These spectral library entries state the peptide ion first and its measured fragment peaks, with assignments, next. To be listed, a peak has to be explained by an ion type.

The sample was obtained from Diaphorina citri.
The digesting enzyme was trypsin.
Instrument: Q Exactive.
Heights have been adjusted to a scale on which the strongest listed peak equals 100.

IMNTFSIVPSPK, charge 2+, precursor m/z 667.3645
120.081|24% (F immonium)
129.102|43% (y(1)-H2O)
147.113|37% (y(1))
201.124|14% (int SI)
216.098|13% (int NT)
217.136|100% (a(2))
244.165|52% (y(2))
245.132|40% (b(2))
246.090|17% (int MN)
359.172|17% (b(3))
410.238|25% (y(4)-H2O)
428.250|82% (y(4))
527.320|35% (y(5))
727.435|41% (y(7))
874.498|40% (y(8))
1089.592|24% (y(10))
Probability: 99%